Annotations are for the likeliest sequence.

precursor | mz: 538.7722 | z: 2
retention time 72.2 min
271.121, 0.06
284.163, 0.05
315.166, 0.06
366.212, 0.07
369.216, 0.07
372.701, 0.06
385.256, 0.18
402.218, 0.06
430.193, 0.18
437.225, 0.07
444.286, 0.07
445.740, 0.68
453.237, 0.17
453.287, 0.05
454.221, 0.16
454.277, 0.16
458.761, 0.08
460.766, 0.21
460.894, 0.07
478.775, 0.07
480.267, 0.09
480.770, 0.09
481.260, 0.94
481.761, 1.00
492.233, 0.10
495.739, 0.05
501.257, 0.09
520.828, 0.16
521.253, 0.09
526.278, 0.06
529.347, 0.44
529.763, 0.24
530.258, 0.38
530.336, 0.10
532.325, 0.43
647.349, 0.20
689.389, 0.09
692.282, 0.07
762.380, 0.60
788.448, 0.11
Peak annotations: 385.256 y3; 532.325 y4; 647.349 y5; 762.380 y6; 445.740 y7 2+; 481.260 y8 2+; 315.166 b3; 430.193 b4; 692.282 b6; 437.225 y7-NH3 2+; 529.763 parent-H2O 2+; 530.258 parent-NH3 2+; 481.761 y8 2+ iso1
Likeliest peptide: DAKDDFPLR (confident, 99%)
Modified residues: none | Formula: C47H73N13O16 | Calculated mass: 1075.5298 Da | Precursor error: +0.0 ppm | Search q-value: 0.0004 | Neutral mass: 1075.530 Da | Residues whose order the peaks leave open: P7-R9

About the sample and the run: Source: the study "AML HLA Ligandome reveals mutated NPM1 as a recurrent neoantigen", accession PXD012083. Material from Homo sapiens was analysed. Sample conditions: material: peripheral blood mononuclear cells; clinical group: acute myeloid leukemia; extract: HLA-bound peptides (immunoprecipitation). The analysis was done without digesting the sample with a protease. Spectra were acquired by CID fragmentation.